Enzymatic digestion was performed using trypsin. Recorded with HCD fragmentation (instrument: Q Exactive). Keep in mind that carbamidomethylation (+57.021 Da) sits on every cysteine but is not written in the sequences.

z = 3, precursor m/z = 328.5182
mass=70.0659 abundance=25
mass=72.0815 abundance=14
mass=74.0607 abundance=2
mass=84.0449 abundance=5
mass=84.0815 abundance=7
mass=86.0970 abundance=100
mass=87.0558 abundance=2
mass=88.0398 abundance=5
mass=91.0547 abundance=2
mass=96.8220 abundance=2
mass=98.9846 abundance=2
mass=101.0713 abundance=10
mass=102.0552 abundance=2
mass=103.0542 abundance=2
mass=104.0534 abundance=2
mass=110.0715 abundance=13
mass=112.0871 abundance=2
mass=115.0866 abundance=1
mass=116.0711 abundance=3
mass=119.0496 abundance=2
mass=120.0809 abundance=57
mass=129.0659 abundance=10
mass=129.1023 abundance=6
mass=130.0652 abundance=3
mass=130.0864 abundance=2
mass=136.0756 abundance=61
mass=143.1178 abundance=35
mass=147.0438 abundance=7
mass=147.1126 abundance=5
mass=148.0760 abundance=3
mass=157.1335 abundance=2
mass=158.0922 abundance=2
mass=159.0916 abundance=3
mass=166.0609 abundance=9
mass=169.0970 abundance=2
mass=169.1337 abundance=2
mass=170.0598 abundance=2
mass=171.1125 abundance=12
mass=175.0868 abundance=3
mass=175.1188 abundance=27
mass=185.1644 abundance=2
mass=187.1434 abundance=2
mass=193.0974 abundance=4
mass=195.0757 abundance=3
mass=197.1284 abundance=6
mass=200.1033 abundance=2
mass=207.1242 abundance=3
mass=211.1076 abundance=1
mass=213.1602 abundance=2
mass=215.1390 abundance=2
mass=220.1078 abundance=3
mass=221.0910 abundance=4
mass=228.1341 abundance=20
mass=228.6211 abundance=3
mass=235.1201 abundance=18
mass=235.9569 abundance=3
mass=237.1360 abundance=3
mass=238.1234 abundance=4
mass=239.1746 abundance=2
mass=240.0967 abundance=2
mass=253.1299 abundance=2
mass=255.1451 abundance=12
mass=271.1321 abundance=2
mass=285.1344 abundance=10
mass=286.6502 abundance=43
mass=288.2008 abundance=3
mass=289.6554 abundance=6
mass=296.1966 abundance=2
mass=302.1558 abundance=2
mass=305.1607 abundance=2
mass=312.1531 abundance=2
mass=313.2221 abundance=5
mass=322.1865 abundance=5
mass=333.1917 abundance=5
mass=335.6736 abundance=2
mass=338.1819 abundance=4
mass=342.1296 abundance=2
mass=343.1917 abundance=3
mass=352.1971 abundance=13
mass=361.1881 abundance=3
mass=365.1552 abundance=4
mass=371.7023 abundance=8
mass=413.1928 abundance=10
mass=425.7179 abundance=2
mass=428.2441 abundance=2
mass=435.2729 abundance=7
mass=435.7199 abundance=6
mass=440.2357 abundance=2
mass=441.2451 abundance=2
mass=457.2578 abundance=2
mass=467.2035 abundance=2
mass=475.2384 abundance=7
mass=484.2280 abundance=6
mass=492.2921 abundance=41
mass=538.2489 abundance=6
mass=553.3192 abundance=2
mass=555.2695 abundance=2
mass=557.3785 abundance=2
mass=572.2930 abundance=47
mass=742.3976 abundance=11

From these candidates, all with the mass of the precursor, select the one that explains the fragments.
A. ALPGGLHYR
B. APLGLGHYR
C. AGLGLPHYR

C - AGLGLPHYR.

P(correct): 0.99
Matched peaks: 86.0970 imm. L/I; 136.0756 imm. Y; 572.2930 y4; 286.6502 y4 2+; 143.1178 int GL-CO; 175.1188 y1; 70.0659 imm. P; 228.1341 int GLG; 235.1201 int PH; 110.0715 imm. H; 171.1125 int GL; 742.3976 y6; 129.0659 b2; 101.0713 a2; 371.7023 y6 2+; 475.2384 y3; 238.1234 y3 2+; 338.1819 y2; 207.1242 int PH-CO; 343.1917 y5 2+; 555.2695 y4-NH3; 428.2441 y7 2+; 158.0922 y1-NH3; 112.0871 imm. R-NH3